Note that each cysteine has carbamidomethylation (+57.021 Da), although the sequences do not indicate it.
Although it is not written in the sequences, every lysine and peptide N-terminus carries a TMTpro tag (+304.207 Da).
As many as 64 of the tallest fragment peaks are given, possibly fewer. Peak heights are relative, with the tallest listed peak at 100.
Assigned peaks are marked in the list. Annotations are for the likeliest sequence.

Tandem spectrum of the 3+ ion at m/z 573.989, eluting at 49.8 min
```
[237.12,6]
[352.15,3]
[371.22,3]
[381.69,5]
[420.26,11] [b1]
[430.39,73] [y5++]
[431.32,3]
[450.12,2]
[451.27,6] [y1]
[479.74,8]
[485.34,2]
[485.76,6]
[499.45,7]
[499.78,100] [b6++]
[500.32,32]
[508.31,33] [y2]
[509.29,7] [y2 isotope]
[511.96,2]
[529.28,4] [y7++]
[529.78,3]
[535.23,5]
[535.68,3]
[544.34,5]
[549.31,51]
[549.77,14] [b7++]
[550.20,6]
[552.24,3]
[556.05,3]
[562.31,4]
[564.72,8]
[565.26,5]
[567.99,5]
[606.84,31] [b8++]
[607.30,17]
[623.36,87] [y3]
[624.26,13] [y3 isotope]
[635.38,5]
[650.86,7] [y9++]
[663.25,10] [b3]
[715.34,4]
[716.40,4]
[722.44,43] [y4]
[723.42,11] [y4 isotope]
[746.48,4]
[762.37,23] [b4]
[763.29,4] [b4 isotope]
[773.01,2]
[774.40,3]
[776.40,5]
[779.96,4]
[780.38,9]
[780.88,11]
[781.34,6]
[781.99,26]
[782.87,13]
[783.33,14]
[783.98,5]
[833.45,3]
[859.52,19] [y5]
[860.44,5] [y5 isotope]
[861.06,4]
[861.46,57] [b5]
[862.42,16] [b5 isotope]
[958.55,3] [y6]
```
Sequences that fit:
1. DENVVHVDGK - 99%
Modified residues: only the fixed ones
Elemental formula: C62[13C]14H124N16[15N]4O24
Theoretical neutral mass: 1718.9448 Da
Protein: Ribosome-binding ATPase YchF (ychF, A0ABY3WKI1)
Residues: 109-118
Taxon: Streptomyces formicae
Observed mass: 1718.945 Da
Order not fixed by the main ion series: E2-N3

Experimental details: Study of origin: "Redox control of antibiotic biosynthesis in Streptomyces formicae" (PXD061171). The sample derives from Streptomyces formicae. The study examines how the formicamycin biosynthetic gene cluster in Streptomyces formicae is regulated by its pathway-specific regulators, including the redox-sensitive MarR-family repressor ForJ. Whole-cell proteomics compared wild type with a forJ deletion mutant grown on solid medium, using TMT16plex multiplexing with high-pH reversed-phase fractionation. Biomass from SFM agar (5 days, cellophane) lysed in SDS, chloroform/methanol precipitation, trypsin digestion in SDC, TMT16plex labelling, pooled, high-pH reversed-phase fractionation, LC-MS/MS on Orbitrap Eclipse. The sample: material: whole-cell biomass; medium: SFM agar; time: 5 days growth. Cleavage enzyme: trypsin. Spectra were acquired by CID fragmentation; the instrument was Orbitrap Eclipse. The fragment scans are low resolution (about ±0.5 m/z).